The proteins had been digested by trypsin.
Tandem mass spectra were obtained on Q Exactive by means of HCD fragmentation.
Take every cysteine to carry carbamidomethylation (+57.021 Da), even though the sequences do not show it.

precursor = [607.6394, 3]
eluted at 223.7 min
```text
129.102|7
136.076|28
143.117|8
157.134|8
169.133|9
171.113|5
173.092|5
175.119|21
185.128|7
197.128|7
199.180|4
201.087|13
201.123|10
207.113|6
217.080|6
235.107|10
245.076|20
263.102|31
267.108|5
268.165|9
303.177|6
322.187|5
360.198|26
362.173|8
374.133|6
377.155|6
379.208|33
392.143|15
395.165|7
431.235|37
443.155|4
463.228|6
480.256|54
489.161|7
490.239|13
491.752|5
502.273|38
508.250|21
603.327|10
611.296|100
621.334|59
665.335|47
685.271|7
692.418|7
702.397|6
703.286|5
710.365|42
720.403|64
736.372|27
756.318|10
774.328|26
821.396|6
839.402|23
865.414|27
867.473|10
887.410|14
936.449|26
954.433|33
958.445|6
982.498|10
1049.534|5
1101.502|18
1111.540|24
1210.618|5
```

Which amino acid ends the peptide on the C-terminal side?
Arginine [R].

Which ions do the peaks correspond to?
157.13: int. AL-CO, 175.12: y1, 185.13: int. AL, 217.08: int. DE-CO, 235.11: int. FD-CO, 245.08: int. DE, 263.10: int. FD, 267.11: b2, 322.19: y2, 362.17: int. VFD, 374.13: int. FDE-H2O, 377.16: b4-H2O, 379.21: y3, 392.14: int. FDE, 395.17: b4, 463.23: y4-NH3, 480.26: y4, 490.24: b5-H2O, 491.75: b9++, 508.25: b5, 603.33: b6-H2O, 611.30: y5, 621.33: b6, 702.40: b7-H2O, 710.37: y6, 720.40: b7, 821.40: y7-H2O, 839.40: y7, 867.47: b8, 954.43: y8, 982.50: b9, 1101.50: y9, 1111.54: b10, 1210.62: b11

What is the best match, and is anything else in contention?
EHGALLVFDEVMTGFR (confidence 99%)

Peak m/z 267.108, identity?
That peak, m/z 267.108, is b2: the first 2 residues (EH), charge 1+.

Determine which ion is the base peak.
m/z: 611.296 | Ion: y5 | Description: the last 5 residues (MTGFR), charge 1+

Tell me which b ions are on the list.
b2, b4, b5, b6, b7, b8, b9, b10 and b11.